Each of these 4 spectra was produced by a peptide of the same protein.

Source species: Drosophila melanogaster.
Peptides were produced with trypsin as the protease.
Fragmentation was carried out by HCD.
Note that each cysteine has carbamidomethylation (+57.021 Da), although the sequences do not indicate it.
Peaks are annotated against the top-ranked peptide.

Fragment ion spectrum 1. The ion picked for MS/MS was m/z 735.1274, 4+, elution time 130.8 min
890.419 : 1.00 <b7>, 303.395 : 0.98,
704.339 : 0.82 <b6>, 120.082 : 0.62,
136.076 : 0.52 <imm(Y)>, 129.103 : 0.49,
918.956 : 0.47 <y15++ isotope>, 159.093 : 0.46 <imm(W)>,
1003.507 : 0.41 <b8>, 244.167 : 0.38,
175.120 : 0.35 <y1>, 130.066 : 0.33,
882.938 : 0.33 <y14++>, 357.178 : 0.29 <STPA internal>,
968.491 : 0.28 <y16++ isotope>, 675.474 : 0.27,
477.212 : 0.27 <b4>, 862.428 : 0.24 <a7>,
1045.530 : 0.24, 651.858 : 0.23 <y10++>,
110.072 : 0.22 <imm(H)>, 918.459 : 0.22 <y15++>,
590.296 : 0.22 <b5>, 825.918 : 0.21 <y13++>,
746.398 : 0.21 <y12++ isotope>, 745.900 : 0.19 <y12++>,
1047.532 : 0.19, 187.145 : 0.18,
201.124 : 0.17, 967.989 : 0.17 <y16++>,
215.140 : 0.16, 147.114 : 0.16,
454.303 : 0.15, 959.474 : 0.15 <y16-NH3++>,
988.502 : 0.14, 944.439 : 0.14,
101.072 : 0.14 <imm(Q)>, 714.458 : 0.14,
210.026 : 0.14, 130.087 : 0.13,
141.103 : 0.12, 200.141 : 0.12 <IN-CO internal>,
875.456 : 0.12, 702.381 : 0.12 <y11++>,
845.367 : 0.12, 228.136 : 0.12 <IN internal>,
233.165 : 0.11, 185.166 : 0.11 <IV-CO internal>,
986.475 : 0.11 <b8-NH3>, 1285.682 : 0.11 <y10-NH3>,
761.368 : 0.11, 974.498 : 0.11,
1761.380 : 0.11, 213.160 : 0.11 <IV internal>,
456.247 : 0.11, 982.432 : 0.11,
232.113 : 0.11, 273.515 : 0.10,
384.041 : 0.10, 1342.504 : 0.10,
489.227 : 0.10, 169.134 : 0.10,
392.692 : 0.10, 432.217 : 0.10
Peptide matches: {"[Gln->pyro-Glu]-QLHDINWIVANCSTPANYYHILRR": "90%"}

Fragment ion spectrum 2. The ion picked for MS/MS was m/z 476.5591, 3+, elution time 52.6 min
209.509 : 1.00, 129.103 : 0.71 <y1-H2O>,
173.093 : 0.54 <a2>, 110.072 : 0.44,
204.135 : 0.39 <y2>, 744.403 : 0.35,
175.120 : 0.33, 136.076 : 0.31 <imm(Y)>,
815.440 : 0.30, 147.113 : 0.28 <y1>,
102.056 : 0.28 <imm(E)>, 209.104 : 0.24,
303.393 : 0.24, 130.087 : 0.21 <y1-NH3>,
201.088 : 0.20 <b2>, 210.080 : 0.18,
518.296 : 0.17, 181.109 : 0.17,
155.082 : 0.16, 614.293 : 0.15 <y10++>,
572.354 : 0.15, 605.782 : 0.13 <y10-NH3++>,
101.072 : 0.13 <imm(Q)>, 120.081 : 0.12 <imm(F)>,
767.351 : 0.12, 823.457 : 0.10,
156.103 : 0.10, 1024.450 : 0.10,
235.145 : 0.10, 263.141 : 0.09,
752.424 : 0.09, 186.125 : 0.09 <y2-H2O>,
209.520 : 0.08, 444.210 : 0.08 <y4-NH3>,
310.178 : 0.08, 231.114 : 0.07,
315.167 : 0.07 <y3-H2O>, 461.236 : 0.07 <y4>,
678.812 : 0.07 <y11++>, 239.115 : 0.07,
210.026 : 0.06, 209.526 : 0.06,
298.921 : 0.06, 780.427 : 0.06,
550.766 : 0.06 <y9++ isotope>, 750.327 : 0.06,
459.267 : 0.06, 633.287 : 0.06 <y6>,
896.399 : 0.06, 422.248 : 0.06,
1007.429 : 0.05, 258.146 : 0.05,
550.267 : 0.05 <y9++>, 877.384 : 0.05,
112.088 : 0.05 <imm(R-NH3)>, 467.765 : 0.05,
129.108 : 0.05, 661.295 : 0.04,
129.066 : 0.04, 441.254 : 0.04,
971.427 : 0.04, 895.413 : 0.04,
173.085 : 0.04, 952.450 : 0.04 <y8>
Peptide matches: {"AEQFYRGDQEGK": "99%"}

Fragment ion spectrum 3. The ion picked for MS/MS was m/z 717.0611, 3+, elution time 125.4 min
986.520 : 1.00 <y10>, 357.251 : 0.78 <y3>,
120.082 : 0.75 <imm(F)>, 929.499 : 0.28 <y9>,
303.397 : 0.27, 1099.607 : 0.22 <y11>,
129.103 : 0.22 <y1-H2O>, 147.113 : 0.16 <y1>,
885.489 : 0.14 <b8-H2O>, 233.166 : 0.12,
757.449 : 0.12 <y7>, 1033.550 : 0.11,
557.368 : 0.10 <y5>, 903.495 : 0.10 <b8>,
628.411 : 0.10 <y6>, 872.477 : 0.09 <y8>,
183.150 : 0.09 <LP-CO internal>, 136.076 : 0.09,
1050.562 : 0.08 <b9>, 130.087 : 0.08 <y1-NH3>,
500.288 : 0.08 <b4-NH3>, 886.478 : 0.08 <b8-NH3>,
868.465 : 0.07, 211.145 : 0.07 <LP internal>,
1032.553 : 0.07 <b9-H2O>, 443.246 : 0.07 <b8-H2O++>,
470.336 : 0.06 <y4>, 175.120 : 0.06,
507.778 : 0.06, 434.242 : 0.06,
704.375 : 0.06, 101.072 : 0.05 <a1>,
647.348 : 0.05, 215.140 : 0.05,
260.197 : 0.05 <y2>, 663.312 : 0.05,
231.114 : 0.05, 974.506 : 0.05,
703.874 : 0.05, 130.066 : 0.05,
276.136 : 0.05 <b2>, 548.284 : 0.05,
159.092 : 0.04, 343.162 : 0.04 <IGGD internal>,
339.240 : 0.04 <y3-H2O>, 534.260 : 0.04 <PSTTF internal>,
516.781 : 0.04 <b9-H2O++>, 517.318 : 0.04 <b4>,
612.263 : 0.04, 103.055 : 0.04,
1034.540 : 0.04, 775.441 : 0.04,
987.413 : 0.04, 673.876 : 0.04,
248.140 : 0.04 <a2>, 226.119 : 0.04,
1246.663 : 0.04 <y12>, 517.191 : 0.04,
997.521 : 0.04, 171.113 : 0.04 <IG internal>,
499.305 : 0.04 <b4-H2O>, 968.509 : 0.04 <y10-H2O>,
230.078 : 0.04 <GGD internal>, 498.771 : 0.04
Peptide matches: {"QFKLPSTTFIGGDEASLPLK": "99%"}

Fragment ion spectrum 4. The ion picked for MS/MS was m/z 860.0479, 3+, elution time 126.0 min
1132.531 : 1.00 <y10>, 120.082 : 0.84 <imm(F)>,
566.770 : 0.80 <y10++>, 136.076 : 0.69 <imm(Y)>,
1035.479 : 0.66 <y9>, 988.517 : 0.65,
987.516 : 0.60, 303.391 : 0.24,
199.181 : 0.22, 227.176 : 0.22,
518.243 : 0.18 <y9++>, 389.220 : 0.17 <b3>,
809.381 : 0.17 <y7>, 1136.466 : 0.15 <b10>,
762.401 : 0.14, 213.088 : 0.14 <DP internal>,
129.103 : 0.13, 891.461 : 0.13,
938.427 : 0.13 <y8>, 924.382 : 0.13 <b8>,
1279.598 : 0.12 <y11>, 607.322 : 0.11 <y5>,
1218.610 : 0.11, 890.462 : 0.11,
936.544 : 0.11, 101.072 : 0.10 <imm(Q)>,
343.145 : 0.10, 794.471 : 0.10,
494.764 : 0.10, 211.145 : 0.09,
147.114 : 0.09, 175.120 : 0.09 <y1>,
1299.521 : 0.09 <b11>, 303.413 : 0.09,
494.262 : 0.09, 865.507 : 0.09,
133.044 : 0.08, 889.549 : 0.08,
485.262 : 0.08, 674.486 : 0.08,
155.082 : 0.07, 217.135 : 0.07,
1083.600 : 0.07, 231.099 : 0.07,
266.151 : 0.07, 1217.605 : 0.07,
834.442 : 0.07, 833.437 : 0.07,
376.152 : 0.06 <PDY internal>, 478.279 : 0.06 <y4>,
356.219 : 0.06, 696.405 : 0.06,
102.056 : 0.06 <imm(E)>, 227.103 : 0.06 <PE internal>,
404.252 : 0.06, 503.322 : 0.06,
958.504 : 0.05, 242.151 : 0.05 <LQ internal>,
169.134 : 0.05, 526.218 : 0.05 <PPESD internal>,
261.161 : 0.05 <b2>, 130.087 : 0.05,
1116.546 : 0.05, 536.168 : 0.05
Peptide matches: {"FLQMSSDDPDYFPPESDEFGVR": "99%"}
Probably co-isolated: LLEEPLVAAYCVTEPGAGSDVSGIK (3+, m/z 859.11): 147.114: y1; 227.176: b2; 356.219: b3; 404.252: y4; 485.262: b4; 503.322: y5; 762.401: y8; 794.471: b7; 833.437: y9; 865.507: b8; 890.462: y10; 936.544: b9; 987.516: y11; 1217.605: y13

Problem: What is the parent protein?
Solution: 2-oxoglutarate dehydrogenase, mitochondrial (Ogdh1, A8JNU6).

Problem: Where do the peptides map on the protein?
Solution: QFKLPSTTFIGGDEASLPLK (180-199), AEQFYRGDQEGK (384-395), FLQMSSDDPDYFPPESDEFGVR (791-812), QLHDINWIVANCSTPANYYHILRR (813-836).

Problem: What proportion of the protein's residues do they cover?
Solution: They account for 78 of the protein's 1105 residues (7%).